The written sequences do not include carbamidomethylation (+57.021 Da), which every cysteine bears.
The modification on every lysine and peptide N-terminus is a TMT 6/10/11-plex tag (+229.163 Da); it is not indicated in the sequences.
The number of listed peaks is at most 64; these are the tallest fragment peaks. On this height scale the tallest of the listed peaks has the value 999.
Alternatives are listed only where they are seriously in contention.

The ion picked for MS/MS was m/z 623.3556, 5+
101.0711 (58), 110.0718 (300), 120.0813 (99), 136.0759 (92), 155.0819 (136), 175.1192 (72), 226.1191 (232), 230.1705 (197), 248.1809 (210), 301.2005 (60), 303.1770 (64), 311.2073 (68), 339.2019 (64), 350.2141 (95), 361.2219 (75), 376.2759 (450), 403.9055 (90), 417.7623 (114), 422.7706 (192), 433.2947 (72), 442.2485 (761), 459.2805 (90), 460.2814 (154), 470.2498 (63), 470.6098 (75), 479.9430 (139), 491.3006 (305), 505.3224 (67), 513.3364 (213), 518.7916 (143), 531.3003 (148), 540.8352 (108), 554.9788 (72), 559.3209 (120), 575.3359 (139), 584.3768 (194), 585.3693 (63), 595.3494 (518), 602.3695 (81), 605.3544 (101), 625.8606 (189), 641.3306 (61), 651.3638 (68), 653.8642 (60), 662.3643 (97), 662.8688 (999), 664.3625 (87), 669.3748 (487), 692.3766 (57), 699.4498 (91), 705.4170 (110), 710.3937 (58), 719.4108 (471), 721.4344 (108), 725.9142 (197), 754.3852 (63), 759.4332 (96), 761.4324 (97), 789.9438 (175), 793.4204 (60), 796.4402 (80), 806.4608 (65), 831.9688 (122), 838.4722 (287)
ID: KAADHVEDLPGALSTLSDLHAHK - 0.99
Matched intensity: 73%; Bond coverage: 18 of 22; Peptide ends: one end was not made by the enzyme; Order not shown by the fragments: K1-D4, S17-D18
Peak assignments:
* 110.0718 = imm. H
* 155.0819 = internal-PG
* 226.1191 = internal-PGA
* 230.1705 = cleaved tag
* 339.2019 = internal-LPGA
* 361.2219 = y4++
* 376.2759 = y1+
* 403.9055 = b7+++
* 417.7623 = y5++
* 422.7706 = b4++
* 442.2485 = b8+++
* 479.9430 = b9+++
* 491.3006 = b5++
* 513.3364 = y2+
* 518.7916 = y7++
* 531.3003 = b11+++
* 540.8352 = b6++
* 554.9788 = b12+++
* 559.3209 = y14+++
* 575.3359 = y8++
* 584.3768 = y3+
* 605.3544 = b7++
* 625.8606 = y9++
* 653.8642 = b8-H2O++
* 662.8688 = b8++
* 669.3748 = y10++
* 719.4108 = b9++
* 721.4344 = y4+
* 725.9142 = y11++
* 759.4332 = b10-NH3++
* 761.4324 = y12++
* 789.9438 = y13++
* 796.4402 = b11++
* 831.9688 = b12++
* 838.4722 = y14++

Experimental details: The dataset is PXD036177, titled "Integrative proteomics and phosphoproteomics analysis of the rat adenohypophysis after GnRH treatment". Material from Rattus norvegicus was analysed. Sample details: material: adenohypophysis; multiplexed conditions: negative control and GnRH (gonadorelin) treated. Proteins were digested with trypsin. Spectra from Q Exactive HF, fragmentation method HCD.